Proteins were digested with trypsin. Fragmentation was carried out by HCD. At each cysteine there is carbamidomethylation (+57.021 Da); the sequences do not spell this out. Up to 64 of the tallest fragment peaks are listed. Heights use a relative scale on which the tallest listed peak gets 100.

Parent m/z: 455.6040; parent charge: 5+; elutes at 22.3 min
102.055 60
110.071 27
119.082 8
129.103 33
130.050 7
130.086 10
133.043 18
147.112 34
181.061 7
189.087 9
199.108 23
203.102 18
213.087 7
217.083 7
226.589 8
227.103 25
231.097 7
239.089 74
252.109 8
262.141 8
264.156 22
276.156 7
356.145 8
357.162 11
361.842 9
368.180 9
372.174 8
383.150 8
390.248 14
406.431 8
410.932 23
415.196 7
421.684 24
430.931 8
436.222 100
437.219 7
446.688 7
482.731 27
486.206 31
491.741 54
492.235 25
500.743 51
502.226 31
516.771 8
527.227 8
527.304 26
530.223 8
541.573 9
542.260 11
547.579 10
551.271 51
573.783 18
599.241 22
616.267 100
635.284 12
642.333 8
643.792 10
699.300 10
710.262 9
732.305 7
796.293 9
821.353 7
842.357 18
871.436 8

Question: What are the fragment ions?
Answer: y1 +K at 147.112, y3 +SR at 390.248, y4 +H at 527.304, y4^2 at 264.156, y5 +D at 642.333, y7 +TQ at 871.436, y7^2 at 436.222, y8^2 +E at 500.743, y9^2 +T at 551.271, b2 +SE at 217.083, b4 +RE at 502.226, b5 +N at 616.267, b6^2 +P at 357.162, b7 +E at 842.357, b7^2 at 421.684, b8^2 +E at 486.206, y1-H2O at 129.103, y1-NH3 at 130.086, y8-H2O^2 at 491.741, y8-NH3^2 at 492.235, y9-H2O^2 at 542.260, y14-NH3^2 at 821.353, b5-NH3 at 599.241, a2 at 189.087, int PE-CO at 199.108, int TE-CO at 203.102, int TE-H2O at 213.087, int PE at 227.103, int TE at 231.097, int PEE at 356.145, int ERE at 415.196, immonium E at 102.055, immonium H at 110.071

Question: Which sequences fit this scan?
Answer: {"SERENPEESDTETQDHSRK": "confident"}

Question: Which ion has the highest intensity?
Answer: That's b5 at m/z 616.267, in other words the first 5 residues (SEREN), charge 1+.

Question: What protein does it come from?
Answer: Oxysterol-binding protein-related protein 5 (OSBPL5, Q9H0X9), residues 304 to 322.